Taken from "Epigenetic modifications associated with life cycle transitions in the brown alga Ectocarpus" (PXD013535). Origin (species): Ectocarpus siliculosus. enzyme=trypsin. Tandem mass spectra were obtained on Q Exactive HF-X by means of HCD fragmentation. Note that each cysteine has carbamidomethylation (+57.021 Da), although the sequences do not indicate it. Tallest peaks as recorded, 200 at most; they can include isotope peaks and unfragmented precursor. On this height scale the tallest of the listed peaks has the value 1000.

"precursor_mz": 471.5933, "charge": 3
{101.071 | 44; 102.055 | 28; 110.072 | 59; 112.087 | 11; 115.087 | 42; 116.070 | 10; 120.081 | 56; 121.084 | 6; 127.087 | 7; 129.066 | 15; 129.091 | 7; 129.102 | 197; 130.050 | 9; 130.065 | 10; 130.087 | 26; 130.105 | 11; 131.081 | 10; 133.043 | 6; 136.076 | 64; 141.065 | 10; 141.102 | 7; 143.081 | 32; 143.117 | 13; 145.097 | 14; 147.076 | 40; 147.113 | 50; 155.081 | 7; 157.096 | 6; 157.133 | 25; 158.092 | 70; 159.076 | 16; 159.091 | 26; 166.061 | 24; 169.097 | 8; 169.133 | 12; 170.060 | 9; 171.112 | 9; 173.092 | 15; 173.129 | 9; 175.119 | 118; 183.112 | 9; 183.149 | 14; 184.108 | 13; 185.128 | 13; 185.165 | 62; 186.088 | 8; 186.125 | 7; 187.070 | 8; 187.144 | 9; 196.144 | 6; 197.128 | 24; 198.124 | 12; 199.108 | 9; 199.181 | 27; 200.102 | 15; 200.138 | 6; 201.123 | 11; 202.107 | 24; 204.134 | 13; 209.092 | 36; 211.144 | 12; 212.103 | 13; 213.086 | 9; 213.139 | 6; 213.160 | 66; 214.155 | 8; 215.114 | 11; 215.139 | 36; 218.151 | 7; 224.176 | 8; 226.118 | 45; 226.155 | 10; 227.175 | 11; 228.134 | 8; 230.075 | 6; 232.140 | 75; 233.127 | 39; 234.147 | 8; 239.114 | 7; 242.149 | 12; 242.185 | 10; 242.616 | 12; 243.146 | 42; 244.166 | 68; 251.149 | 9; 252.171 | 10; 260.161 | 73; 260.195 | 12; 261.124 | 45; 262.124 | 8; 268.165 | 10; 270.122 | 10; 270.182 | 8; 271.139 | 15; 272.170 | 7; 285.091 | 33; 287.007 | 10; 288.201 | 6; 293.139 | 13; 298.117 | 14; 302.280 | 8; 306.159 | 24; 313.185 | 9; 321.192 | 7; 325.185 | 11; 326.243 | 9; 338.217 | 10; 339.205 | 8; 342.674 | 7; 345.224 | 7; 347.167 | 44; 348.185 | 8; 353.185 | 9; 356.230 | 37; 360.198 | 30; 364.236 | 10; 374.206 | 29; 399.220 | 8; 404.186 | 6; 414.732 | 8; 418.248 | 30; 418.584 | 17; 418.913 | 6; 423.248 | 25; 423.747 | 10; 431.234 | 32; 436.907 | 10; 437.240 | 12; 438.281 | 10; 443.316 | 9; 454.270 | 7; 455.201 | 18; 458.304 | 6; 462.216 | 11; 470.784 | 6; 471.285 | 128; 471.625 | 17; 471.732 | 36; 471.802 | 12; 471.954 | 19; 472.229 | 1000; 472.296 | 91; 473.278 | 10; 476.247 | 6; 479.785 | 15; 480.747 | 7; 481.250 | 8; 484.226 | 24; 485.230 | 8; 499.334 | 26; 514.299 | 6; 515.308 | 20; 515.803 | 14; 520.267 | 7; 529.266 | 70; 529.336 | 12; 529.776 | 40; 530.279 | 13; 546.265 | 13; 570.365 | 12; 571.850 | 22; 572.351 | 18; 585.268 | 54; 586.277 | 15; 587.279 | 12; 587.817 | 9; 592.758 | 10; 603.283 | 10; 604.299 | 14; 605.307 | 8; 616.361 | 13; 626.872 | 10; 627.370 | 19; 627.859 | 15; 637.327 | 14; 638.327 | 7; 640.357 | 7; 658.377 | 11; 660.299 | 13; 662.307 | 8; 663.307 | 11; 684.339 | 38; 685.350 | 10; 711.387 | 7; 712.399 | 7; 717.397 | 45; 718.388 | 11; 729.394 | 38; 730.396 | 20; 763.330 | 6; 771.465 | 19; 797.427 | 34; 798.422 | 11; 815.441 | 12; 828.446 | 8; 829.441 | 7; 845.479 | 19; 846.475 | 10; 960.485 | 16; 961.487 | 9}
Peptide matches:
* NKIPYLVTHDGR: high, 99%
PTMs: none
Chemical formula: C63H101N19O18
Precursor error: +0.6 ppm
Bonds covered: 10 of 11
Source protein: 40S ribosomal protein S4 (Esi_0162_0045, D7FLZ5)
Location: 134-145
Species: Ectocarpus siliculosus
Observed mass: 1411.758 Da
Order not fixed by the main ion series: N1-K2
Fragment assignments: 175.119 (y1), 232.140 (y2), 347.167 (y3), 484.226 (y4), 242.616 (y4²⁺), 585.268 (y5), 293.139 (y5²⁺), 684.339 (y6), 342.674 (y6²⁺), 797.427 (y7), 399.220 (y7²⁺), 960.485 (y8), 480.747 (y8²⁺), 529.266 (y9²⁺), 353.185 (y9³⁺), 243.146 (b2), 356.230 (b3), 158.092 (y1-NH3), 215.114 (y2-NH3), 520.267 (y9-H2O²⁺), 226.118 (b2-NH3), 338.217 (b3-H2O), 339.205 (b3-NH3), 712.399 (b6-NH3), 374.206 (int(IPY)), 473.278 (int(PYLV)), 110.072 (imm. H), 112.087 (imm. R-NH3), 136.076 (imm. Y), 481.250 (y8²⁺+i), 485.230 (y4+i), 586.277 (y5+i), 587.279 (y5+2i), 961.487 (y8+i)
Probable second peptide in the scan: AAQLAIKIQQGSGK, charge 3, m/z 471.61; its peaks: 143.081 (b2), 147.113 (y1), 204.134 (y2), 271.139 (b3), 348.185 (y4), 476.247 (y5), 845.479 (y8)